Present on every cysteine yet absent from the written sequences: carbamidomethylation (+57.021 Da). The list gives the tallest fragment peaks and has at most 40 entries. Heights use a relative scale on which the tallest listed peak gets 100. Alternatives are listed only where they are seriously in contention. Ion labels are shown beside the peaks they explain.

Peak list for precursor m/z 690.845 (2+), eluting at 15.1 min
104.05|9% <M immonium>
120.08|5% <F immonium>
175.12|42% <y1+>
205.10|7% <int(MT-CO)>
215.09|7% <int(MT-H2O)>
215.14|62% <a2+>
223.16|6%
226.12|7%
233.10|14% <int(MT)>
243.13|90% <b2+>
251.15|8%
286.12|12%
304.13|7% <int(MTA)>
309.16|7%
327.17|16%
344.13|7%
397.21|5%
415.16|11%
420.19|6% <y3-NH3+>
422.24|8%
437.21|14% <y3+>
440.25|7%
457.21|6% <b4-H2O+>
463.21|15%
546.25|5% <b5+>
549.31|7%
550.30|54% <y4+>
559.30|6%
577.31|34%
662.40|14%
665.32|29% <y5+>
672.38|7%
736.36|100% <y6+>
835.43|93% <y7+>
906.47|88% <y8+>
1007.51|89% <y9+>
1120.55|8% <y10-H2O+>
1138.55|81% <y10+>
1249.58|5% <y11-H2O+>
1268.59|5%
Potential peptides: {"LEMTAVADIFDR": "99%"}
PTMs: none | Chemical formula: C60H97N15O20S | Backbone bonds with an ion: 9 of 11 | Order not fixed by the main ion series: L1-E2, F10-D11

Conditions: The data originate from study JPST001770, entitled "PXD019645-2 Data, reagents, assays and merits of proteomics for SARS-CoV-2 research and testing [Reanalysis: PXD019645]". Proteolysis was carried out with trypsin. Data acquired on Orbitrap Fusion Lumos.